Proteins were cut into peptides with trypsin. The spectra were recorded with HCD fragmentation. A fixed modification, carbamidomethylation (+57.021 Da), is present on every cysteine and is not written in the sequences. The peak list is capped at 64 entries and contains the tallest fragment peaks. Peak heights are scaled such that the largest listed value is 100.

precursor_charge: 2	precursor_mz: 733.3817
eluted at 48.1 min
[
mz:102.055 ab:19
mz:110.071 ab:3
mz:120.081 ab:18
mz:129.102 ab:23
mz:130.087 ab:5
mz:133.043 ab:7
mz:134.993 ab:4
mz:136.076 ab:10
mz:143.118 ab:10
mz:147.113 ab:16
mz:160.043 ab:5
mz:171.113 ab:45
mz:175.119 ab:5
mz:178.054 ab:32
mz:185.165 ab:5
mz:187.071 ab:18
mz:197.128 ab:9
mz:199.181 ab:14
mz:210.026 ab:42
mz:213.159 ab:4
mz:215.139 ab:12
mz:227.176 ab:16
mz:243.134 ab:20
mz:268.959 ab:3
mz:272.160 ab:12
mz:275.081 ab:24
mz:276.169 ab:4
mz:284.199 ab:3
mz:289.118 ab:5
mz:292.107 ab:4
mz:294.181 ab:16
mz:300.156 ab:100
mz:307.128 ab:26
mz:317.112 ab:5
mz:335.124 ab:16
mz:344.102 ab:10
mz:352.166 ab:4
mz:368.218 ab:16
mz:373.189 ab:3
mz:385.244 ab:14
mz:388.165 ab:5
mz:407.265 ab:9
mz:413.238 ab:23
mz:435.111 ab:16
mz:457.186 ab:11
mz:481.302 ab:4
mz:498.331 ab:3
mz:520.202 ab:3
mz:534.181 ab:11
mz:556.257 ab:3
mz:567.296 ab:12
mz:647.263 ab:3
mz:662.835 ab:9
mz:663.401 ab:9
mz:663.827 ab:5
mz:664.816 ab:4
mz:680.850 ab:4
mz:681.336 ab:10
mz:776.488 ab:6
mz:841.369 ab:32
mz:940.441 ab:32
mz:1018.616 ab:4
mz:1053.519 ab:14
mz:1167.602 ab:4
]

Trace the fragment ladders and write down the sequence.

The precursor at m/z 733.3817 with charge 2+ has a neutral mass of 1464.749 Da.

y ladder, starting at 19.018 for water plus a proton, read from the C-terminus:
y1 147.113: +128.095 = K
y2 294.181: +147.068 = F
y3 407.265: +113.084 = L/I
y4 567.296: +160.031 = C(+57.02)
y5 681.336: +114.040 = N
y6 841.369: +160.033 = C(+57.02)
y7 940.441: +99.072 = V
y8 1053.519: +113.078 = L/I
From the end of the y ladder to the whole peptide (MH+): 412.24 = a gap (residues unknown)

For the b series, read from the N-terminus and start from a proton (1.007):
b2 171.113: +170.106 = a gap (could be A + V, or G + L/I, in either order)
b3 300.156: +129.043 = a gap consistent with E
b4 413.238: +113.082 = L/I

The steps fix <gap 170.106><gap 129.043>LLVCNCLFK, where a mass stands for residues that they leave open. L is written for L/I.

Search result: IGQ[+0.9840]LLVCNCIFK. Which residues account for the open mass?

IG accounts for the 170.106 gap (calc. 170.106).
Q[+0.9840] accounts for the 129.043 gap (calc. 129.043).
Its calculated mass is 1464.747 Da, and the precursor gives 1464.749.

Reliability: firm
Ions assigned:
| m/z | ion |
|---|---|
| 120.08 | imm(F) |
| 129.10 | y1-H2O |
| 130.09 | y1-NH3 |
| 133.04 | imm(C(cam)) |
| 143.12 | a2 |
| 147.11 | y1 |
| 171.11 | b2 |
| 185.17 | int(LV-CO) |
| 187.07 | int(GQ[+0.9840]) |
| 199.18 | int(LL-CO) |
| 213.16 | int(LV) |
| 215.14 | int(Q[+0.9840]L-CO) |
| 227.18 | int(LL) |
| 243.13 | int(Q[+0.9840]L) |
| 272.16 | a3 |
| 275.08 | int(CN) |
| 276.17 | y2-H2O |
| 294.18 | y2 |
| 300.16 | b3 |
| 373.19 | int(LVC) |
| 385.24 | a4 |
| 388.17 | int(NCI) |
| 407.27 | y3 |
| 413.24 | b4 |
| 435.11 | int(CNC) |
| 534.18 | int(VCNC) |
| 567.30 | y4 |
| 681.34 | y5 |
| 841.37 | y6 |
| 940.44 | y7 |
| 1053.52 | y8 |